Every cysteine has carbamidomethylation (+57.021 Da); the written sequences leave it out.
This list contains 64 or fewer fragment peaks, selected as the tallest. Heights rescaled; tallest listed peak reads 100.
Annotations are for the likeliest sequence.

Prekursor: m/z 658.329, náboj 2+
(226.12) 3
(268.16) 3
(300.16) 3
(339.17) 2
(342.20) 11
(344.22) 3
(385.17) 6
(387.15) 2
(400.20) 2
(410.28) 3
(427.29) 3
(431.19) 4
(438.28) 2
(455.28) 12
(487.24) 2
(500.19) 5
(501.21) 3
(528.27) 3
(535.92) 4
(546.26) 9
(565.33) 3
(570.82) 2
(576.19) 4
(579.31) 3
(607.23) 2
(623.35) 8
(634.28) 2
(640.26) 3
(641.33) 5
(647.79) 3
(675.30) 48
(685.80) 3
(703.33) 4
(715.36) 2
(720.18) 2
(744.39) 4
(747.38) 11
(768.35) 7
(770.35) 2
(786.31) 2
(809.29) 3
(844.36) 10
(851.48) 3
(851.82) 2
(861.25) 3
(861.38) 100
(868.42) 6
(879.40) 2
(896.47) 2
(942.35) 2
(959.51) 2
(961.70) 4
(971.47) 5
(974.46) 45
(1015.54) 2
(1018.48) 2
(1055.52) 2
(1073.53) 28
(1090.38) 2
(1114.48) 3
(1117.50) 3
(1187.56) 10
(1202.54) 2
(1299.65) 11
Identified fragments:
- y4, 546.26
- y5 +E, 675.30
- y6 +W, 861.38
- y6^2+, 431.19
- y7 +I, 974.46
- y8 +V, 1073.53
- b3 +ELV, 342.20
- b4 +I, 455.28
- y3-NH3, 400.20
- y6-NH3, 844.36
- y8-H2O, 1055.52
- y8-H2O^2+, 528.27
- b5-H2O, 623.35
- a4, 427.29
- internal EEQ, 387.15
Suggested sequence: ELVIWEEQNR (99%)
PTMs: none
Formula: C58H90N16O19
Theoretical neutral mass: 1314.6568 Da
Intensity explained: 63%
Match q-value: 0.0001
Protein's organism: Periconia digitata
Order not fixed by the main ion series: E1-L2, E7-R10

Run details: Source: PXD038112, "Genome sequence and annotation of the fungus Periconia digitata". Organism(s): Periconia digitata. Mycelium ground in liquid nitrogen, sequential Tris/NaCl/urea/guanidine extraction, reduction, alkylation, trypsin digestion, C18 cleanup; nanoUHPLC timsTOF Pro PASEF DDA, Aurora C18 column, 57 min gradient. The sample: strain: Y3 (CNCM I-4278); material: mycelium. Enzymatic digestion was performed using trypsin. Instrument: timsTOF Pro.